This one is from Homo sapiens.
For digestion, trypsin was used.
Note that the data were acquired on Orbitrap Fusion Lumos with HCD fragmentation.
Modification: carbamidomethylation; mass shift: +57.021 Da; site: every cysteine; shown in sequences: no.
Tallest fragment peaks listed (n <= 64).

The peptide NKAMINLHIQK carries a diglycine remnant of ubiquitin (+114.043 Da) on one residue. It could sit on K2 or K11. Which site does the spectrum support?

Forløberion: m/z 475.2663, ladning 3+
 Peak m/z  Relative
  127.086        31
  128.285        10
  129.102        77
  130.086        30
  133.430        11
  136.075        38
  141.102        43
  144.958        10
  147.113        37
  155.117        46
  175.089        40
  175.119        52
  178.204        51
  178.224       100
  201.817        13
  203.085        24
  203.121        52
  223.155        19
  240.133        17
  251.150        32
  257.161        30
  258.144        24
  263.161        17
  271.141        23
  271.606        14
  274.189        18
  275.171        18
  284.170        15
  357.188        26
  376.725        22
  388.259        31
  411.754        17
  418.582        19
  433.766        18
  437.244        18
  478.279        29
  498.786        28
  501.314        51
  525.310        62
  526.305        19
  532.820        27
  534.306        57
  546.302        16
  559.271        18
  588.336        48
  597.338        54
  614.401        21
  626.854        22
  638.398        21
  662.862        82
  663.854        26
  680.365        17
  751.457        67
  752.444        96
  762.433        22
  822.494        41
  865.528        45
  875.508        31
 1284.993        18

The position is K2, as in NK[GG]AMINLHIQK. K2 fits y4 at 525.310, y9^2 at 534.306 and y7 at 865.528; the alternative, K11, fails to.

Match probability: 99%
Assigned peaks: 129.102 [y1-H2O]; 130.086 [y1-NH3]; 147.113 [y1]; 257.161 [y2-H2O]; 258.144 [y2-NH3]; 263.161 [y4^2]; 275.171 [y2]; 357.188 [b2]; 376.725 [y6^2]; 388.259 [y3]; 478.279 [int INLH]; 498.786 [y8^2]; 525.310 [y4]; 534.306 [y9^2]; 559.271 [b4]; 638.398 [y5]; 752.444 [y6]; 865.528 [y7]